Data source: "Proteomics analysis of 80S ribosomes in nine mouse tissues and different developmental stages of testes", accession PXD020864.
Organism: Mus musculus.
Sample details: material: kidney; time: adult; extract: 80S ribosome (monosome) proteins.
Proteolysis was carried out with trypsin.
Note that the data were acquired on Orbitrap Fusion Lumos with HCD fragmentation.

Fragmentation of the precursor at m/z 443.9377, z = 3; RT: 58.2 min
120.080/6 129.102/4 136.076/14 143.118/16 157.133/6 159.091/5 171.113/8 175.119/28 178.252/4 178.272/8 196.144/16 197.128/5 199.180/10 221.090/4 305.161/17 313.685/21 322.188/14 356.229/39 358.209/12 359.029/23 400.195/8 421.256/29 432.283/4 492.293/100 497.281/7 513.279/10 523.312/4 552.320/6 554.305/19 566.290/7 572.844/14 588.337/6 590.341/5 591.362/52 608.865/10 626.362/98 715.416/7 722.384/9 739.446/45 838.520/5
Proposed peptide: LLRQDIVAVFR (very high)
Error: -1.2 ppm
Share of listed intensity explained: 69%
Backbone bonds with an ion: 8 of 10
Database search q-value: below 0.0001
Organism: Mus musculus
Fragment assignments:
120.080/6(imm. F) 129.102/4(unknown) 136.076/14(unknown) 143.118/16(internal-VA-CO) 157.133/6(unknown) 159.091/5(unknown) 171.113/8(internal-VA) 175.119/28(y1) 178.252/4(unknown) 178.272/8(unknown) 196.144/16(unknown) 197.128/5(unknown) 199.180/10(a2) 221.090/4(unknown) 305.161/17(y2-NH3) 313.685/21(b5++) 322.188/14(y2) 356.229/39(unknown) 358.209/12(unknown) 359.029/23(unknown) 400.195/8(internal-RQD) 421.256/29(y3) 432.283/4(unknown) 492.293/100(y4) 497.281/7(unknown) 513.279/10(internal-LRQD) 523.312/4(unknown) 552.320/6(y9++) 554.305/19(unknown) 566.290/7(unknown) 572.844/14(unknown) 588.337/6(unknown) 590.341/5(unknown) 591.362/52(y5) 608.865/10(y10++) 626.362/98(b5) 715.416/7(unknown) 722.384/9(unknown) 739.446/45(b6) 838.520/5(b7)